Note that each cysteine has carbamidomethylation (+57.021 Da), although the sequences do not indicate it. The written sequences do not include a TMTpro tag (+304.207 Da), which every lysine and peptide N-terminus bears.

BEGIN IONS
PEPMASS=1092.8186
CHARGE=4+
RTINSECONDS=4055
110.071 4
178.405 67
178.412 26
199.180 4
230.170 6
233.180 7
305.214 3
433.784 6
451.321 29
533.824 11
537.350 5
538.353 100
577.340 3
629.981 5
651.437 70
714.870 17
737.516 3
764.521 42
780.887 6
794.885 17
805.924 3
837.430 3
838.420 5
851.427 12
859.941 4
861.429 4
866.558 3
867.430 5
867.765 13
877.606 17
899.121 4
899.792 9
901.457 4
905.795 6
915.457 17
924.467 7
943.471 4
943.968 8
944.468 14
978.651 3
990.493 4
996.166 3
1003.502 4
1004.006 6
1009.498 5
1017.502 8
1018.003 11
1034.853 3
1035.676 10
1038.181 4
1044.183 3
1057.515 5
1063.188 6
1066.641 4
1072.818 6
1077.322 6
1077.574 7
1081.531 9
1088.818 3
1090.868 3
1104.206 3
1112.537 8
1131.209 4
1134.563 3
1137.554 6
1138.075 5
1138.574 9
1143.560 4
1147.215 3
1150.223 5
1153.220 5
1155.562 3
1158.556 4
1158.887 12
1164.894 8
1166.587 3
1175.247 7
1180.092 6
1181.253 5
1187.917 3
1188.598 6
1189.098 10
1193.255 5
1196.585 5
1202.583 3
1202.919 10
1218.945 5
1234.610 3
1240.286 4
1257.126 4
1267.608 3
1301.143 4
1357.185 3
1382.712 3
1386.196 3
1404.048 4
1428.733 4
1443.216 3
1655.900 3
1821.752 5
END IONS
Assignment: KEAESCDCLQGFQLTHSLGGGTGSGM(ox)GTLLISK
Match confidence: fair, 65%
Alternative assignments: KEAESCDCLQGFQLTHSLGGGTGSGM(ox)GTLLLSK (speculative, 35%)
I/L variants: identical fragment masses.
Precursor neutral mass: 4367.245 Da
Marked peaks for the leading candidate:
- H immonium, 110.071
- whole tag, 305.214
- b2²⁺, 433.784
- y1, 451.321
- b4²⁺, 533.824
- y2, 538.353
- b5²⁺, 577.340
- y3, 651.437
- b7²⁺, 714.870
- b1, 737.516
- y4, 764.521
- b8²⁺, 794.885
- b16³⁺, 838.420
- b9²⁺, 851.427
- b2, 866.558
- b17³⁺, 867.430
- b17³⁺ iso1, 867.765
- y5, 877.606
- b10²⁺, 915.457
- b11²⁺, 943.968
- b11²⁺ iso1, 944.468
- y6, 978.651
- b12²⁺, 1017.502
- b12²⁺ iso1, 1018.003
- y7, 1035.676
- b4, 1066.641
- b13²⁺, 1081.531
- b14²⁺, 1138.075
- b14²⁺ iso1, 1138.574
- b15-NH3²⁺, 1180.092
- b15²⁺, 1188.598
- b15²⁺ iso1, 1189.098
- b16²⁺, 1257.126
- b18²⁺, 1357.185
- b7, 1428.733
- y15, 1655.900

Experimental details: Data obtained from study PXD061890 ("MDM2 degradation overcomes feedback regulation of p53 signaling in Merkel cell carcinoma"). Material from Homo sapiens was analysed. The proteins were cleaved with trypsin. The measurements used Orbitrap Fusion Lumos as the mass spectrometer and HCD for fragmentation.